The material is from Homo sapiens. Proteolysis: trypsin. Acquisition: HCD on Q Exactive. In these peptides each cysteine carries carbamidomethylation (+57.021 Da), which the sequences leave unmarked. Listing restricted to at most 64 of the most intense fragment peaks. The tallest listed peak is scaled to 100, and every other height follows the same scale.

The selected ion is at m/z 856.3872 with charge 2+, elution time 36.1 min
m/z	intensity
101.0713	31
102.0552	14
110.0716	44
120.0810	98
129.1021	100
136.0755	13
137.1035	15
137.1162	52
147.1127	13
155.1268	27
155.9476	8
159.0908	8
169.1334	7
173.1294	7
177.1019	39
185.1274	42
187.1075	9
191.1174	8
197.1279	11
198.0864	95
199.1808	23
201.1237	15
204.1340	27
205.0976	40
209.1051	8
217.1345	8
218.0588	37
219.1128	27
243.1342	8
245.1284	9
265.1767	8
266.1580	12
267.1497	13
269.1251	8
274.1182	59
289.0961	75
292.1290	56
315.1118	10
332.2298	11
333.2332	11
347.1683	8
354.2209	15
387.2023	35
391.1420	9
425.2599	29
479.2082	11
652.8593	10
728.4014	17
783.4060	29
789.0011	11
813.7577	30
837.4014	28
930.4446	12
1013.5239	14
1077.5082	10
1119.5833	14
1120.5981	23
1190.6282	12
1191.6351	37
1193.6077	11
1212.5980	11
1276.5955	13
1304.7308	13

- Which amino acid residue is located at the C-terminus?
  Lysine, i.e. K.

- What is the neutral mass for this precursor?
  1710.760 Da, calculated as (m/z − 1.00728) × 2.

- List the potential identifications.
    GCAFAQFM(+15.99)TQEAAQK(+8.01) (confidence 99%)

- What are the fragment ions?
  120.0810  imm. F
289.0961  b_3
137.1162  y_1-18
218.0588  b_2
101.0713  imm. Q
783.4060  y_7
425.2599  y_4
155.1268  y_1
354.2209  y_3
102.0552  imm. E
1276.5955  y_11
266.1580  y_2-17
930.4446  y_8
1077.5082  y_9
265.1767  y_2-18
347.1683  FAQ internal

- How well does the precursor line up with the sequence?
  The calculated m/z is 856.3865, so the error is +0.8 ppm.